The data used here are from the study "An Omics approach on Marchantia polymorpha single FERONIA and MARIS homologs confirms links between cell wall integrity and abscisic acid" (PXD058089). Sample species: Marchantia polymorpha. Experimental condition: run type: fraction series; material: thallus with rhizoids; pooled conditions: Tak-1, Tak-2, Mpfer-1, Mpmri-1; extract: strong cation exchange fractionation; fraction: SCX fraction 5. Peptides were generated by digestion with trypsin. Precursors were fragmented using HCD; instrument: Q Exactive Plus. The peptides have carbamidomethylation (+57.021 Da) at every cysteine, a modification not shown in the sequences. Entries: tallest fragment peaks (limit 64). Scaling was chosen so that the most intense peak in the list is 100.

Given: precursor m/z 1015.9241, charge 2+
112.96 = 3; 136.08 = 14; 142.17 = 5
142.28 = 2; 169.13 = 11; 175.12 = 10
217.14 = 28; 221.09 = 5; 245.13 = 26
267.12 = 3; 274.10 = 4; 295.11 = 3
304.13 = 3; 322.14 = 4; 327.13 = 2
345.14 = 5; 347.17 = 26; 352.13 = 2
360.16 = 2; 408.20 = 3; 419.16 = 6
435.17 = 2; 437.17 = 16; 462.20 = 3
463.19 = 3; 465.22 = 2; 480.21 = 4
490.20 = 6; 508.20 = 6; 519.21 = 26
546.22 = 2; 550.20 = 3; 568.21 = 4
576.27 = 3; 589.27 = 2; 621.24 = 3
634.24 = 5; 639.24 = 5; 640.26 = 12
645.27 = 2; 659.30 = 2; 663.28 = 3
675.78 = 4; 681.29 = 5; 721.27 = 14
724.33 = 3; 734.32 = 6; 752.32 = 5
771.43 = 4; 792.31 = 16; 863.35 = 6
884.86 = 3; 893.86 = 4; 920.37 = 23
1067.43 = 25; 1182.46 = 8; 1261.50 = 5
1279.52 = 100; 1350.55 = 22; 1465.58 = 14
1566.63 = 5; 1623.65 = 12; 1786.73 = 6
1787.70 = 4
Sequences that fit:
* IMYGTDAPDFGAASDGDGDR, 0.99
Intensity explained: 84%
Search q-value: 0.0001
Taxon: Marchantia polymorpha
Order not shown by the fragments: I1-M2, G16-D17, G18-D19
Ion assignments: 175.12 y(1); 347.17 y(3); 519.21 y(5); 634.24 y(6); 721.27 y(7); 792.31 y(8); 863.35 y(9); 920.37 y(10); 1067.43 y(11); 1182.46 y(12); 1279.52 y(13); 640.26 y(13)++; 1350.55 y(14); 675.78 y(14)++; 1465.58 y(15); 1566.63 y(16); 1623.65 y(17); 1786.73 y(18); 893.86 y(18)++; 245.13 b(2); 408.20 b(3); 465.22 b(4); 681.29 b(6); 752.32 b(7); 1261.50 y(13)-H2O; 884.86 y(18)-H2O++; 663.28 b(6)-H2O; 734.32 b(7)-H2O; 217.14 a(2); 724.33 a(7); 221.09 YG internal; 267.12 MY-CO internal; 274.10 GTD internal; 295.11 MY internal; 304.13 YGT-H2O internal; 322.14 YGT internal; 345.14 GTDA internal; 352.13 MYG internal; 437.17 YGTD internal; 136.08 Y immonium